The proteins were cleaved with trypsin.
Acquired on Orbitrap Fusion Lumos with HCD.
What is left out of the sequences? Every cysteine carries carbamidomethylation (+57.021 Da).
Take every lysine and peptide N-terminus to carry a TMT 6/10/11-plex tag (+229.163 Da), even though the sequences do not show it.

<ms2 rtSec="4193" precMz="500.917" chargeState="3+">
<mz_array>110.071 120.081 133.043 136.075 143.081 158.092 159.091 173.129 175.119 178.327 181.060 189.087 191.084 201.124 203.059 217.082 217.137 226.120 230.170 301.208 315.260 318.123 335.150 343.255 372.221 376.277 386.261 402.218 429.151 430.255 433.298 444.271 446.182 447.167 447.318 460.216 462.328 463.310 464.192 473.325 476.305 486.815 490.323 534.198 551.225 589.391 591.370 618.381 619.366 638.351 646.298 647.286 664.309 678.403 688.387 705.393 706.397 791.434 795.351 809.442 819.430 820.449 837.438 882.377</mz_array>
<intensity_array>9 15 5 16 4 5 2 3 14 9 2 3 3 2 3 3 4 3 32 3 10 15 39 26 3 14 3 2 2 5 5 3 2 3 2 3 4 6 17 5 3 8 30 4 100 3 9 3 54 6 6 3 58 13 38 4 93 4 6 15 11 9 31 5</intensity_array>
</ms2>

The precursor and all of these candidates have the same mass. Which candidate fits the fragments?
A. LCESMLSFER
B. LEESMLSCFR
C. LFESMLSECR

Option C, LFESMLSECR. Matching b and y ions: 3 for A, 2 for B and 12 for C.

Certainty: almost certain
Annotation: 120.08 -> immonium F, 133.04 -> immonium C(cam), 158.09 -> y(1)-NH3, 173.13 -> LS-CO internal, 175.12 -> y(1), 189.09 -> ES-CO internal, 201.12 -> LS internal, 217.08 -> ES internal, 230.17 -> cleaved tag, 315.26 -> a(1), 318.12 -> y(2)-NH3, 335.15 -> y(2), 343.26 -> b(1), 446.18 -> y(3)-H2O, 447.17 -> y(3)-NH3, 462.33 -> a(2), 464.19 -> y(3), 490.32 -> b(2), 534.20 -> y(4)-NH3, 551.23 -> y(4), 591.37 -> a(3), 619.37 -> b(3), 646.30 -> y(5)-H2O, 647.29 -> y(5)-NH3, 664.31 -> y(5), 678.40 -> a(4), 688.39 -> b(4)-H2O, 706.40 -> b(4), 795.35 -> y(6), 809.44 -> a(5), 819.43 -> b(5)-H2O, 837.44 -> b(5), 882.38 -> y(7)